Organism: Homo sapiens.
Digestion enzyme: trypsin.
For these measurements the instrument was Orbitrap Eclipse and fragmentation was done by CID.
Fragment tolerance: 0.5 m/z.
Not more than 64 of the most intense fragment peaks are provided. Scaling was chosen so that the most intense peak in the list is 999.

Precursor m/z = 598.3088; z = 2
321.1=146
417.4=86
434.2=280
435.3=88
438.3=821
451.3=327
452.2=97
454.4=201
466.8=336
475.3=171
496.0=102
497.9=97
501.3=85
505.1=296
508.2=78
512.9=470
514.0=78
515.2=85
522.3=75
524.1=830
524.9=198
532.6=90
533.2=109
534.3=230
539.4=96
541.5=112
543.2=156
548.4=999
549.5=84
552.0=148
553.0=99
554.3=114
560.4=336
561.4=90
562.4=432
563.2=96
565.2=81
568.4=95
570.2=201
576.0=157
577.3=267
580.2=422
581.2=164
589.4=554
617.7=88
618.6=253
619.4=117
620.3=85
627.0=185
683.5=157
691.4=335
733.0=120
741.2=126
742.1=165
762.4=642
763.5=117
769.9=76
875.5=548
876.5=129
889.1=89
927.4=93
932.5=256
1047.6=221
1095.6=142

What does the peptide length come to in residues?
It contains 8 residues.

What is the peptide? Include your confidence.
(+304.21)-EWAALGNM (near certain, 98%)

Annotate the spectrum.
321.1 y3; 434.2 y4 or b1; 589.4 precursor-H2O++; 620.3 b2; 691.4 b3; 762.4 y7 or b4; 875.5 b5; 876.5 b5 isotope; 932.5 b6

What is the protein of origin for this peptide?
Golgi resident protein GCP60 (ACBD3, Q9H3P7), residues 145 to 152.